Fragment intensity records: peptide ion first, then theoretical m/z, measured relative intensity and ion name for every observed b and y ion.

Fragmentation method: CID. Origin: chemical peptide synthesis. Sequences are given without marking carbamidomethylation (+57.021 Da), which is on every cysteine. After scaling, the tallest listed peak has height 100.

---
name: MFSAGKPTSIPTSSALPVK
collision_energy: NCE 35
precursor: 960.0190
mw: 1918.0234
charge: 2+
mass: [279.1162, 343.2340, 366.1482, 437.1853, 450.2635, 454.2207, 456.3181, 494.2068, 510.7628, 527.3552, 550.3215, 559.2892, 600.8453, 614.3872, 622.3018, 649.3718, 653.3290, 696.8450, 701.4192, 713.4192, 719.3545, 732.3636, 741.9299, 777.4485, 802.4669, 820.4022, 820.9645, 837.4320, 886.9662, 899.5197, 907.4342, 1012.6037, 1020.5182, 1099.6357, 1117.5710, 1200.6835, 1218.6188, 1297.7362, 1305.6508, 1392.6827, 1425.8312, 1463.7198, 1482.8527, 1553.8898, 1576.8040, 1640.9218, 1772.9252, 1787.9902]
rel: [1, 9, 3, 1, 1, 1, 1, 5, 1, 1, 1, 1, 1, 1, 7, 1, 1, 1, 2, 4, 2, 2, 3, 5, 2, 5, 5, 1, 1, 32, 2, 4, 17, 3, 1, 3, 1, 100, 1, 1, 2, 2, 1, 1, 18, 1, 1, 1]
label: ["b2", "y3", "b3", "b4", "y9²⁺", "b9²⁺", "y4", "b5", "b10²⁺", "y5", "y11²⁺", "b11²⁺", "y12²⁺", "y6", "b6", "y13²⁺", "b13²⁺", "b14²⁺", "y7", "y14²⁺", "b7", "b15²⁺", "y15²⁺", "y16²⁺", "y8", "b8", "y17²⁺", "b17²⁺", "b18²⁺", "y9", "b9", "y10", "b10", "y11", "b11", "y12", "b12", "y13", "b13", "b14", "y14", "b15", "y15", "y16", "b16", "y17", "b18", "y18"]

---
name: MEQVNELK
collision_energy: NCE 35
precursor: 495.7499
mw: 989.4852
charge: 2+
mass: [147.1128, 252.1448, 260.1969, 261.0904, 365.7083, 389.1489, 389.2395, 430.2296, 488.2173, 503.2824, 602.2603, 602.3508, 730.4094, 731.3029, 844.3869, 859.4520]
rel: [2, 1, 12, 37, 4, 21, 21, 4, 9, 13, 36, 36, 100, 37, 6, 23]
label: ["y1", "y4²⁺", "y2", "b2", "y6²⁺", "b3", "y3", "y7²⁺", "b4", "y4", "b5", "y5", "y6", "b6", "b7", "y7"]

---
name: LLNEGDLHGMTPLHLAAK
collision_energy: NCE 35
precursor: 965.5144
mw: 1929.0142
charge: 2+
mass: [289.1870, 341.2183, 402.2711, 470.2609, 475.2405, 527.2824, 539.3300, 588.3214, 591.2846, 642.3093, 644.8633, 652.4141, 696.3530, 702.3768, 730.8876, 749.4669, 755.3934, 764.8824, 795.4089, 821.4245, 850.5145, 852.4303, 856.9431, 892.4523, 892.4616, 908.9724, 949.4738, 981.5550, 1038.5764, 1080.5143, 1175.6354, 1181.5619, 1278.6147, 1288.7195, 1391.6987, 1403.7463, 1460.7678, 1528.7577, 1589.8104, 1641.8418, 1703.8534, 1712.8789, 1783.9160]
rel: [1, 1, 9, 2, 3, 2, 8, 2, 2, 8, 3, 2, 4, 3, 20, 31, 7, 17, 10, 28, 92, 32, 59, 100, 100, 7, 12, 5, 74, 22, 55, 24, 8, 36, 40, 4, 14, 13, 1, 15, 1, 6, 4]
label: ["y3", "b3", "y4", "b4", "b9²⁺", "b5", "y5", "y11²⁺", "b11²⁺", "b6", "y12²⁺", "y6", "b13²⁺", "y13²⁺", "y14²⁺", "y7", "b7", "b14²⁺", "y15²⁺", "b15²⁺", "y8", "y16²⁺", "b16²⁺", "b8", "b17²⁺", "y17²⁺", "b9", "y9", "y10", "b10", "y11", "b11", "b12", "y12", "b13", "y13", "y14", "b14", "y15", "b15", "y16", "b16", "b17"]

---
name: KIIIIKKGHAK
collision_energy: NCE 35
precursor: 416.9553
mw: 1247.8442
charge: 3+
mass: [147.1128, 206.6188, 218.1499, 242.1863, 270.6663, 334.7137, 355.2088, 355.2704, 391.2558, 412.2303, 447.7978, 447.8286, 468.3544, 504.3398, 516.3580, 540.3253, 551.8766, 560.8819, 581.4385, 668.4202, 709.5334, 781.5043, 894.5883, 894.6499]
rel: [2, 1, 3, 5, 4, 3, 3, 3, 5, 12, 16, 16, 5, 71, 4, 9, 46, 100, 5, 3, 3, 2, 1, 1]
label: ["y1", "y4²⁺", "y2", "b2", "y5²⁺", "y6²⁺", "y3", "b3", "y7²⁺", "y4", "y8²⁺", "b8²⁺", "b4", "y9²⁺", "b9²⁺", "y5", "b10²⁺", "y10²⁺", "b5", "y6", "b6", "y7", "y8", "b8"]

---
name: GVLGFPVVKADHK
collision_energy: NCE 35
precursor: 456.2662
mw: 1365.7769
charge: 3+
mass: [147.1128, 157.0972, 200.1030, 235.6215, 270.1812, 284.1717, 327.2027, 349.2032, 398.7374, 447.2638, 449.2815, 470.2358, 474.2711, 520.7980, 542.3135, 549.3087, 571.3239, 605.8508, 670.3923, 697.3992, 769.4607, 796.4676, 893.5203, 897.5557, 1083.6198]
rel: [1, 6, 1, 1, 5, 2, 1, 1, 2, 2, 1, 1, 1, 5, 1, 32, 1, 100, 1, 1, 1, 1, 1, 1, 1]
label: ["y1", "b2", "y3²⁺", "y4²⁺", "b3", "y2", "b4", "y6²⁺", "y7²⁺", "y8²⁺", "b9²⁺", "y4", "b5", "y9²⁺", "b11²⁺", "y10²⁺", "b6", "y11²⁺", "b7", "y6", "b8", "y7", "y8", "b9", "b11"]

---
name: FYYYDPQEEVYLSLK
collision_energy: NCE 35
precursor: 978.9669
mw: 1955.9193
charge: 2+
mass: [311.1390, 347.2289, 426.2473, 460.3130, 474.2024, 603.3243, 623.3763, 637.2657, 660.8377, 722.4447, 742.3694, 752.2926, 823.9011, 849.3454, 851.4873, 905.4327, 980.5299, 1106.4465, 1108.5885, 1205.6412, 1235.4891, 1320.6682, 1334.5576, 1483.7314, 1497.6208, 1610.7050, 1646.7948, 1697.7369, 1810.8210]
rel: [7, 7, 2, 4, 18, 2, 11, 4, 3, 5, 5, 44, 53, 1, 8, 3, 1, 4, 1, 100, 3, 34, 6, 17, 3, 8, 7, 3, 1]
label: ["b2", "y3", "y7²⁺", "y4", "b3", "y10²⁺", "y5", "b4", "y11²⁺", "y6", "y12²⁺", "b5", "y13²⁺", "b6", "y7", "y14²⁺", "y8", "b8", "y9", "y10", "b9", "y11", "b10", "y12", "b11", "b12", "y13", "b13", "b14"]

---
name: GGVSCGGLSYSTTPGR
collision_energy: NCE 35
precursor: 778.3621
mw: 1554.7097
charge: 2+
mass: [232.1404, 301.1506, 329.1932, 430.2408, 461.1813, 491.2536, 518.2028, 531.2885, 548.2751, 575.2242, 618.3206, 628.2904, 671.8065, 688.3083, 721.3406, 749.8514, 781.3839, 868.4159, 938.4036, 981.5000, 1025.4357, 1038.5215, 1095.5430, 1126.4834, 1227.5310, 1255.5736, 1324.5837, 1342.6056, 1381.6052]
rel: [1, 4, 100, 37, 6, 2, 7, 26, 1, 5, 71, 17, 44, 26, 8, 6, 1, 96, 19, 16, 14, 21, 50, 17, 58, 18, 2, 6, 3]
label: ["y2", "b4", "y3", "y4", "b5", "y9²⁺", "b6", "y5", "y11²⁺", "b7", "y6", "y12²⁺", "y13²⁺", "b8", "y14²⁺", "y15²⁺", "y7", "y8", "b10", "y9", "b11", "y10", "y11", "b12", "b13", "y12", "b14", "y13", "b15"]

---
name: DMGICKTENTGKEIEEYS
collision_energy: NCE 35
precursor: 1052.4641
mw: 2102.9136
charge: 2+
mass: [304.0962, 398.1558, 417.1802, 525.2231, 527.1984, 528.2482, 577.2109, 585.2697, 604.2578, 640.2825, 649.7910, 668.3052, 700.3148, 705.3058, 732.8265, 764.3623, 769.3250, 789.3685, 806.3535, 844.3776, 853.8898, 897.4200, 918.4111, 929.4304, 935.3961, 954.4415, 994.9506, 999.9428, 1055.4891, 1150.4867, 1169.5321, 1207.5082, 1298.5747, 1335.6031, 1399.6223, 1464.6458, 1527.7173, 1577.7299, 1687.7479, 1706.7723, 1800.8320, 1835.8149, 1857.8535]
rel: [4, 2, 3, 2, 3, 3, 3, 2, 2, 4, 1, 2, 1, 7, 8, 3, 4, 16, 9, 12, 17, 8, 39, 41, 28, 17, 100, 86, 1, 11, 11, 6, 8, 19, 15, 8, 6, 14, 9, 4, 1, 1, 1]
label: ["b3", "y3", "b4", "b9²⁺", "y4", "y9²⁺", "b5", "y10²⁺", "b11²⁺", "y5", "y11²⁺", "b12²⁺", "y12²⁺", "b6", "b13²⁺", "y13²⁺", "y6", "b14²⁺", "b7", "y14²⁺", "b15²⁺", "y7", "b16²⁺", "y16²⁺", "b8", "y8", "y17²⁺", "b17²⁺", "y9", "b10", "y10", "b11", "y11", "b12", "y12", "b13", "y13", "b14", "y14", "b15", "y15", "b16", "y16"]

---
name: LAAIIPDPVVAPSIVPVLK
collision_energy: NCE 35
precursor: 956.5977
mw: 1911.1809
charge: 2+
mass: [359.2653, 369.2496, 456.3181, 462.2999, 482.3337, 555.3865, 561.3683, 579.3865, 609.8947, 667.4081, 668.4705, 694.4134, 715.9345, 755.5026, 772.4766, 791.4662, 829.0186, 852.5553, 864.5371, 890.5346, 923.5924, 989.6030, 1022.6608, 1060.6401, 1121.7292, 1157.6929, 1218.7820, 1244.7249, 1333.8090, 1357.8090, 1430.8617, 1456.8773, 1543.9458, 1553.9302, 1652.9985, 1657.0299, 1766.0826]
rel: [1, 15, 5, 1, 17, 4, 1, 3, 5, 2, 1, 2, 23, 1, 13, 1, 3, 11, 3, 5, 13, 5, 6, 4, 1, 1, 13, 5, 4, 3, 100, 8, 6, 1, 1, 1, 1]
label: ["y3", "b4", "y4", "y9²⁺", "b5", "y5", "y11²⁺", "b6", "y12²⁺", "y13²⁺", "y6", "b7", "y14²⁺", "y7", "y15²⁺", "b8", "y16²⁺", "y8", "y17²⁺", "b9", "y9", "b10", "y10", "b11", "y11", "b12", "y12", "b13", "y13", "b14", "y14", "b15", "y15", "b16", "b17", "y16", "b18"]

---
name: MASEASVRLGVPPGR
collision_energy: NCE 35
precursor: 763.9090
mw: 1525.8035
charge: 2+
mass: [232.1404, 290.1169, 329.1932, 348.2136, 419.1595, 426.2459, 426.2641, 473.2448, 475.7983, 490.1966, 519.3143, 525.3143, 551.2897, 554.8329, 577.2286, 582.3358, 619.3542, 648.3425, 662.8702, 676.2971, 695.4199, 698.3888, 832.3982, 851.5210, 945.4822, 950.5894, 1002.5037, 1037.6215, 1101.5721, 1108.6586, 1198.6249, 1237.7012, 1295.6776, 1324.7332, 1352.6991, 1395.7703]
rel: [12, 4, 7, 2, 3, 85, 85, 4, 9, 26, 8, 9, 7, 79, 5, 26, 29, 17, 10, 10, 38, 23, 21, 50, 6, 4, 15, 8, 100, 11, 2, 2, 33, 3, 22, 1]
label: ["y2", "b3", "y3", "y7²⁺", "b4", "y4", "y8²⁺", "b9²⁺", "y9²⁺", "b5", "y10²⁺", "y5", "b11²⁺", "y11²⁺", "b6", "y6", "y12²⁺", "b13²⁺", "y13²⁺", "b7", "y7", "y14²⁺", "b8", "y8", "b9", "y9", "b10", "y10", "b11", "y11", "b12", "y12", "b13", "y13", "b14", "y14"]

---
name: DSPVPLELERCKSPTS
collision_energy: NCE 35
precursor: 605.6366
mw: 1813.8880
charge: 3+
mass: [203.0663, 207.0975, 260.1423, 300.1190, 304.1503, 340.1576, 391.1823, 399.1874, 418.2082, 482.7295, 496.2402, 519.2773, 603.7928, 609.3243, 660.3348, 679.3079, 708.8612, 738.3668, 756.3798, 758.3954, 804.9061, 806.9218, 835.4091, 850.4378, 851.4509, 855.4300, 964.4517, 980.4935, 1077.5358, 1136.5946, 1206.5784]
rel: [4, 1, 1, 2, 1, 1, 1, 6, 2, 5, 3, 2, 1, 1, 3, 1, 100, 2, 2, 12, 1, 72, 1, 1, 1, 6, 1, 1, 1, 1, 1]
label: ["b2", "y2", "y5²⁺", "b3", "y3", "y6²⁺", "y4", "b4", "y7²⁺", "y8²⁺", "b5", "y5", "y10²⁺", "b6", "y11²⁺", "y6", "y12²⁺", "b7", "b13²⁺", "y13²⁺", "b14²⁺", "y14²⁺", "y7", "y15²⁺", "b8", "b15²⁺", "y8", "b9", "y9", "b10", "y10"]

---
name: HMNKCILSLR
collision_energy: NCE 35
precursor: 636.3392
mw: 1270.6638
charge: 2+
mass: [269.1067, 288.2030, 301.2052, 336.1412, 375.2350, 381.2206, 383.1496, 392.6833, 445.2680, 449.2253, 488.3191, 502.2895, 511.2446, 549.2833, 567.8098, 601.4032, 671.2752, 761.4338, 784.3593, 889.5288, 897.4434, 984.4753, 1003.5717, 1097.5594, 1134.6122]
rel: [35, 4, 1, 1, 13, 1, 4, 2, 5, 3, 12, 7, 7, 10, 43, 15, 2, 40, 9, 33, 11, 3, 100, 10, 17]
label: ["b2", "y2", "y5²⁺", "b5²⁺", "y3", "y6²⁺", "b3", "b6²⁺", "y7²⁺", "b7²⁺", "y4", "y8²⁺", "b4", "b9²⁺", "y9²⁺", "y5", "b5", "y6", "b6", "y7", "b7", "b8", "y8", "b9", "y9"]